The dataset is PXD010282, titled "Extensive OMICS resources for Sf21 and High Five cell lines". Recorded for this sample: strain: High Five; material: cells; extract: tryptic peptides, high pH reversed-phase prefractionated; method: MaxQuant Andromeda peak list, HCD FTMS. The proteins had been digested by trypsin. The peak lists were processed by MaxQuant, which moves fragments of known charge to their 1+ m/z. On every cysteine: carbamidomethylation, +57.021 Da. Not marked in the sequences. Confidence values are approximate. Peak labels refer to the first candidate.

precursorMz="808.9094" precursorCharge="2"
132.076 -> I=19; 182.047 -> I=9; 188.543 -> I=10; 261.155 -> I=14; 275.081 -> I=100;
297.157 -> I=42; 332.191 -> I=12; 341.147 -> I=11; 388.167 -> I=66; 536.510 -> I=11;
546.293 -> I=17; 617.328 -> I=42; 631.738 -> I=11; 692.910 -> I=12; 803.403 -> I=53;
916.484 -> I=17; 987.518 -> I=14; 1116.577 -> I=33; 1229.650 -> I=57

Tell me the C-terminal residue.
Lysine (K)

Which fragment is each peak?
m/z 261.155: y2 +NK
m/z 332.191: y3 +A
m/z 546.293: y5 +DV
m/z 617.328: y6 +A
m/z 803.403: y7 +W
m/z 916.484: y8 +L
m/z 987.518: y9 +A
m/z 1116.577: y10 +E
m/z 1229.650: y11 +I
m/z 275.081: b2 +NC
m/z 388.167: b3 +I

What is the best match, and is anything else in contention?
NCIIEALWADVANK
How sure: 99%

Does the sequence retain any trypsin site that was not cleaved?
Missed cleavages: none.

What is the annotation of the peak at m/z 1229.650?
mz=1229.650; ion=y11; description=the last 11 residues (IEALWADVANK), charge 1+

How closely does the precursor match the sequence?
The calculated m/z comes out at 808.9087, for an error of +0.9 ppm.